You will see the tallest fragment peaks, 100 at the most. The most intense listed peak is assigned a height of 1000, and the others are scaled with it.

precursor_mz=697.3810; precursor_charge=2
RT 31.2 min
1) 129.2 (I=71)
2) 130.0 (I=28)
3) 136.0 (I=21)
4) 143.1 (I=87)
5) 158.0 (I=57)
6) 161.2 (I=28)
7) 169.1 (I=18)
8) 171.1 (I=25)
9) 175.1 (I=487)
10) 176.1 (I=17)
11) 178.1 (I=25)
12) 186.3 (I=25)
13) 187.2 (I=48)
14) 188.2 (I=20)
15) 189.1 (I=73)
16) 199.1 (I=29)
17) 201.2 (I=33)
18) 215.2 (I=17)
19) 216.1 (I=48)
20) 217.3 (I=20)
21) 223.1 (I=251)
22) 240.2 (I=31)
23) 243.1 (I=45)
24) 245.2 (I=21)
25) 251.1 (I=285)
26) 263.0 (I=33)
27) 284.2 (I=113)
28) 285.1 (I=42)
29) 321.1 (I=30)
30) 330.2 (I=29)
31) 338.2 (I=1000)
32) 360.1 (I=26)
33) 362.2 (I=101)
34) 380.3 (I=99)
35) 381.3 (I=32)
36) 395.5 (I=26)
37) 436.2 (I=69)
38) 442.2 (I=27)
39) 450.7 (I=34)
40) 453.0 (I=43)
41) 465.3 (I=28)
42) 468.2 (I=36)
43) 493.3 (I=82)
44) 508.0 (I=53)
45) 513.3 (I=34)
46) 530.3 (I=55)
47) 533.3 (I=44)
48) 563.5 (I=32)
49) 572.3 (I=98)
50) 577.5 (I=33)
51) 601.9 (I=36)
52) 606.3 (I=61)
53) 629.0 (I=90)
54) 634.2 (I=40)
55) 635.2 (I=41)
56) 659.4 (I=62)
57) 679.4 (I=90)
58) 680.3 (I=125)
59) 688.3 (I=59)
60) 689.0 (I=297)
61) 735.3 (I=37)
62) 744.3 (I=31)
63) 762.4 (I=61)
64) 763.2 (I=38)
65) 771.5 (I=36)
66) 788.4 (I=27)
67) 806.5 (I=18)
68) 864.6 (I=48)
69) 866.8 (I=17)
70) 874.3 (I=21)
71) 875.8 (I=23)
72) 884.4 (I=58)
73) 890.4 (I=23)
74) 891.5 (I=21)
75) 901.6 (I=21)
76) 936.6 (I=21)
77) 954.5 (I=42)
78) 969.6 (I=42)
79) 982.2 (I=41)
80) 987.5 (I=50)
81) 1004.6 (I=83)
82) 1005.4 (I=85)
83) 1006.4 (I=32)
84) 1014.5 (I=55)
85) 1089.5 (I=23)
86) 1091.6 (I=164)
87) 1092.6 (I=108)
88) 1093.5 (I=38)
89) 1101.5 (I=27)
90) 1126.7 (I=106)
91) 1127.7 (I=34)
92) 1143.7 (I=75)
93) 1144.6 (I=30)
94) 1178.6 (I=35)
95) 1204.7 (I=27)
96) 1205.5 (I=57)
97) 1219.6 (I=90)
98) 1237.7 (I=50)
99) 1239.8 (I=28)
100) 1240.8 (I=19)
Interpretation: HLELIEEAQRR (99%)
PTMs: none
Theoretical neutral mass: 1392.7474 Da
Precursor mass error: +0.1 ppm
Explained intensity: 32%
Bond coverage: 8 of 10
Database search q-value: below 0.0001
Protein: Threonine--tRNA ligase (thrS, A0QWG2)
Residues: 250-260
Species: Mycolicibacterium smegmatis
Residues the ladder does not order: A8-R10
What each peak is: 175.1 [y1+] | 530.3 [y4+] | 659.4 [y5+] | 788.4 [y6+] | 1014.5 [y8+] | 1143.7 [y9+] | 572.3 [y9++] | 629.0 [y10++] | 251.1 [b2+] | 380.3 [b3+] | 493.3 [b4+] | 606.3 [b5+] | 735.3 [b6+] | 864.6 [b7+] | 1219.6 [b10+] | 513.3 [y4-NH3+] | 362.2 [b3-H2O+] | 223.1 [a2+] | 465.3 [a4+] | 381.3 [b3+ isotope] | 1144.6 [y9+ isotope]

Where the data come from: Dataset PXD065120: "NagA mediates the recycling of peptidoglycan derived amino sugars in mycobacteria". Source organism: Mycolicibacterium smegmatis. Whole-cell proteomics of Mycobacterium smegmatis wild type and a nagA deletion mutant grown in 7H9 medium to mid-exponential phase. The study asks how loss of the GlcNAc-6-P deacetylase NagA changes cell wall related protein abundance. Sample conditions: material: whole cells; medium: Middlebrook 7H9; time: mid-exponential phase (OD600 0.8); genotype: wild type. Proteins were subjected to digestion with trypsin. Measured on Orbitrap Fusion. MS2 resolution: low (0.5 m/z tolerance).